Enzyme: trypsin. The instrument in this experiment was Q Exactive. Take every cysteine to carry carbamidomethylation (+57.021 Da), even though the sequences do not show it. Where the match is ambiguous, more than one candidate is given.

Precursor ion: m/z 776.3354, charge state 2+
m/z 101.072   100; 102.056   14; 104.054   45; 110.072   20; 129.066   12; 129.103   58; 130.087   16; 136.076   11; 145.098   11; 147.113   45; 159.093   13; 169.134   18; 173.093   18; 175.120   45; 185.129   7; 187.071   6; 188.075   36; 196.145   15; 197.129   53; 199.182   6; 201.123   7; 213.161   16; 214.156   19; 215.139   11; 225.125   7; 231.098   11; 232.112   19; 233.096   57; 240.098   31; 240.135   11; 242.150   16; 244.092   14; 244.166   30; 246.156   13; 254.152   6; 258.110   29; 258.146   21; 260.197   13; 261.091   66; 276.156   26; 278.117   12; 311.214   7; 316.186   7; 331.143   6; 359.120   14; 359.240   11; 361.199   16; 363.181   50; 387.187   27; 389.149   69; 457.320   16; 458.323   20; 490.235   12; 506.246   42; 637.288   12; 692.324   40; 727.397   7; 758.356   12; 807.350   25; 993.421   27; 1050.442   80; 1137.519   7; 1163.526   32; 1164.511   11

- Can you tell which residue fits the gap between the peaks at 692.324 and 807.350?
  Observed 115.026, residue mass 115.027, matched to aspartate (D).

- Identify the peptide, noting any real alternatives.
  MEQLGGEDWTEEK
Estimated probability: 0.99

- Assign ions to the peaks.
  147.113 y1
276.156 y2
506.246 y4
692.324 y5
807.350 y6
993.421 y8
1050.442 y9
1163.526 y10
261.091 b2
389.149 b3
129.103 y1-H2O
130.087 y1-NH3
258.146 y2-H2O
387.187 y3-H2O
637.288 y11-H2O^2
233.096 a2
187.071 GE internal
214.156 QL-CO internal
231.098 TE internal
240.098 EQ-H2O internal
242.150 QL internal
244.092 GGE internal
258.110 EQ internal
359.120 GGED internal
101.072 immonium Q
102.056 immonium E
104.054 immonium M
159.093 immonium W

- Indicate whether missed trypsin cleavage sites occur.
  Count: 0.

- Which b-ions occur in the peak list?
  b2 and b3.